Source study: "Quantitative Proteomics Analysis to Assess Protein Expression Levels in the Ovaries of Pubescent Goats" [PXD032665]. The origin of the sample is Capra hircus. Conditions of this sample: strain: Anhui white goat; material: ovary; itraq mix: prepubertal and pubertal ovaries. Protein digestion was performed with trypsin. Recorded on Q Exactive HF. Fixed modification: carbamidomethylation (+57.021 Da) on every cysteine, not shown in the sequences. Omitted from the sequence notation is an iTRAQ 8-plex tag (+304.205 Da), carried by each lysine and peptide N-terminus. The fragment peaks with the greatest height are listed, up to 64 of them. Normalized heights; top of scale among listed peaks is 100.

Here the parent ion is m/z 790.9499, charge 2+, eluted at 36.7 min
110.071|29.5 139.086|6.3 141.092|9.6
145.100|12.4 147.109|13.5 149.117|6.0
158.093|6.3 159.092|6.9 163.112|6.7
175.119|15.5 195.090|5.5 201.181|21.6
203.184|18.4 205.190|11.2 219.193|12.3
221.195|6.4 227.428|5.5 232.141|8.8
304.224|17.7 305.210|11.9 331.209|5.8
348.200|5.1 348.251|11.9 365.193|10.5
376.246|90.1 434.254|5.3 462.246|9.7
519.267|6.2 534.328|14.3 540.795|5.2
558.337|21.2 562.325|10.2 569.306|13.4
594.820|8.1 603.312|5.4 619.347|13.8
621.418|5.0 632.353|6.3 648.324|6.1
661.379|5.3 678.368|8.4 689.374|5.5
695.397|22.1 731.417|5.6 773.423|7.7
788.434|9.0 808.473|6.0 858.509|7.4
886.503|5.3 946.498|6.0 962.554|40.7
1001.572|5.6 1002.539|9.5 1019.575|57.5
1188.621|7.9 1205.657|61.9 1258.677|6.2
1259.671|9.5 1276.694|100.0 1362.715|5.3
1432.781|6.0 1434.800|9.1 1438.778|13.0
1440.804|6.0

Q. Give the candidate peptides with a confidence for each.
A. {"AWGPGLHGGIVGR": "99%"}

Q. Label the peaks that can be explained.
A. 175.119: y1, 232.141: y2, 331.209: y3, 558.337: y6, 695.397: y7, 348.200: y7(2+), 808.473: y8, 962.554: y10, 1019.575: y11, 1205.657: y12, 376.246: b1, 562.325: b2, 619.347: b3, 773.423: b5, 886.503: b6, 540.795: b8(2+), 569.306: b9(2+), 158.093: y1-NH3, 678.368: y7-NH3, 1002.539: y11-NH3, 1188.621: y12-NH3, 594.820: y12-NH3(2+), 348.251: a1, 534.328: a2, 858.509: a6, 365.193: int. GLHG, 462.246: int. PGLHG, 519.267: int. PGLHGG, 110.071: imm H, 159.092: imm W, 305.210: intact tag

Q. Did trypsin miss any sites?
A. It has none.

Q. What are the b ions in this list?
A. b1, b2, b3, b5, b6, b8 and b9.

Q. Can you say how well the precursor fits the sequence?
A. m/z (calc) = 790.9518; error = -2.4 ppm.